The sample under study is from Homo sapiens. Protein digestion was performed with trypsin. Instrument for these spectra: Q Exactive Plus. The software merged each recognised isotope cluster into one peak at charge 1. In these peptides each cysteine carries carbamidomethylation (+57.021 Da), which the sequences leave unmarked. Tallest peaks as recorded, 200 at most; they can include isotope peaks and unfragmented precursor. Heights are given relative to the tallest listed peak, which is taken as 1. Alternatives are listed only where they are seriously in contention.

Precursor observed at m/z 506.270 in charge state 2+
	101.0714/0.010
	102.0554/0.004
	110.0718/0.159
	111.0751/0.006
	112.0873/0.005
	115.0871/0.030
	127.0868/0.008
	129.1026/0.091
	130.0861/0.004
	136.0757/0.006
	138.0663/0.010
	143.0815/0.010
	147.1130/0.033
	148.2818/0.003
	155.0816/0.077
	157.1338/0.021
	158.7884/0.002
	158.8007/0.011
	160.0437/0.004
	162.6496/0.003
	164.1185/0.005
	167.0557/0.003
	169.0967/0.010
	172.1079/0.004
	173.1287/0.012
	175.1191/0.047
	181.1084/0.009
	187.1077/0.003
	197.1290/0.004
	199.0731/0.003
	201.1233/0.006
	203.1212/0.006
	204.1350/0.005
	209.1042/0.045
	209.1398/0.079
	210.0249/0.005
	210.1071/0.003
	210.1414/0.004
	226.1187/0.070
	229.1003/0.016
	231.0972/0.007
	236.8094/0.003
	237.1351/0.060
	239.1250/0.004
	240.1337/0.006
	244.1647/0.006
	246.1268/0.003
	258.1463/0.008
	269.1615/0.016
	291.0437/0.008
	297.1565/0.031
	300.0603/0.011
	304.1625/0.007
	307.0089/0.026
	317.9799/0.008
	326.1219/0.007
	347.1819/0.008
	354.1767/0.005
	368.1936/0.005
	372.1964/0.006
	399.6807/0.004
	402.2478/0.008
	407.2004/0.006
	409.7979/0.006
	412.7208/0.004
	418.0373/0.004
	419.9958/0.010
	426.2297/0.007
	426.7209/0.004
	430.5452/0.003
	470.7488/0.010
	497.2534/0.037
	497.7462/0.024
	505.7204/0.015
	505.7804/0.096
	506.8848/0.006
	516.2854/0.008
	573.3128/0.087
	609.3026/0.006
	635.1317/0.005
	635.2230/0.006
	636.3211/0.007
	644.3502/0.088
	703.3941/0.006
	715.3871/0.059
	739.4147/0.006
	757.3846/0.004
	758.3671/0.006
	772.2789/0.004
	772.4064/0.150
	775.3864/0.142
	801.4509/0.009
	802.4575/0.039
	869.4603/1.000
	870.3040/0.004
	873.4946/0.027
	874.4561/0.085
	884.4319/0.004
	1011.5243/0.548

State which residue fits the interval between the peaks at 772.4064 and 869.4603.
The spacing of 97.0539 matches proline (P), whose residue mass is 97.0528.

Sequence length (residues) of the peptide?
12 amino acid residues.

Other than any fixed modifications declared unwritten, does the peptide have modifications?
None.

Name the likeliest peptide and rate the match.
AAPGAAGNGAVR - 99%

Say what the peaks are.
y10 869.4603
y9 772.4064
y7 644.3502
y6 573.3128
int. PG 155.0816
int. APG 226.1187
y8 715.3871
y1 175.1191
b4 297.1565
a2 115.0871
a4 269.1615
y11(2+) 470.7488
b2 143.0815
int. AP 169.0967
y4 402.2478
y5 516.2854
int. PG-CO 127.0868
b3 240.1337
imm R-NH3 112.0873
int. PGAAG 354.1767
b5 368.1936
y10-NH3(2+) 426.7209

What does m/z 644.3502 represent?
The peak at m/z 644.3502 is y7: the last 7 residues (AGNGAVR), charge 1+.